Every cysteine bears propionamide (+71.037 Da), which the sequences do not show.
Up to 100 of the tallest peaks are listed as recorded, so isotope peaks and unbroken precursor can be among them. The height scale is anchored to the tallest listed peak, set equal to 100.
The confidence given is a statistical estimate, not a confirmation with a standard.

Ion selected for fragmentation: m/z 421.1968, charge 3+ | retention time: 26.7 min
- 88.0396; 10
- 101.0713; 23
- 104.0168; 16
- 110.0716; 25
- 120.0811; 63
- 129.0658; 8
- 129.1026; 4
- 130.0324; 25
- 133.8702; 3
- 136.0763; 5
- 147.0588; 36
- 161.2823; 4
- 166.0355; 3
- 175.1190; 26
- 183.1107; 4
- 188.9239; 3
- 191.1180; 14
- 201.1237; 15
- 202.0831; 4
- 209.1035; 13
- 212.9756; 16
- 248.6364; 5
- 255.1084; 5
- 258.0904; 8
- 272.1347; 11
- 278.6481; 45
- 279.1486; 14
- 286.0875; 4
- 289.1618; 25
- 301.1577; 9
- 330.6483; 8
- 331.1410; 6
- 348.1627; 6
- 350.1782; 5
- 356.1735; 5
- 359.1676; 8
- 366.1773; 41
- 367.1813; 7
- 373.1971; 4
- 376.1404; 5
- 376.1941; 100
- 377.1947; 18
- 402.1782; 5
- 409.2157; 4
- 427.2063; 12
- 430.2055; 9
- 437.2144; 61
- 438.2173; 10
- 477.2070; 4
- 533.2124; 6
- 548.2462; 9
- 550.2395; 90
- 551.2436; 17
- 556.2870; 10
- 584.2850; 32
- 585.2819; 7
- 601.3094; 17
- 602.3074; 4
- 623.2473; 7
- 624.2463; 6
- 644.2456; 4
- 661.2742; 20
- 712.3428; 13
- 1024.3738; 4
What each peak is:
88.0396,a1
101.0713,immonium Q
110.0716,immonium H
120.0811,immonium F
175.1190,y1
201.1237,a2
202.0831,int(SN)
209.1035,int(HA)
272.1347,y2-NH3
289.1618,y2
330.6483,y5-H2O++
331.1410,y5-NH3++
348.1627,b3-H2O
356.1735,int(HAF)
359.1676,y3-NH3
366.1773,b3
367.1813,b3 isotope
376.1941,y3
377.1947,y3 isotope
437.2144,b4
438.2173,b4 isotope
533.2124,y4-NH3
550.2395,y4
551.2436,y4 isotope
556.2870,a5
584.2850,b5
661.2742,y5-NH3
712.3428,b6
Leading candidate: DLHAFQCSNR
Reliability: near certain
Molecular formula: C52H80N18O17S; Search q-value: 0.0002; Taxon: Bos taurus; Neutral mass: 1260.569 Da

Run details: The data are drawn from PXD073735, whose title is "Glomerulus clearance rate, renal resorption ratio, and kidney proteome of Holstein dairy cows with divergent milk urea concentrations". The sample analysed here came from Bos taurus. Experimental condition: strain: German Holstein; material: kidney cortex and medulla; medium: total mixed ration, 15% crude protein. Protease used: trypsin. Data acquired on Q Exactive HF.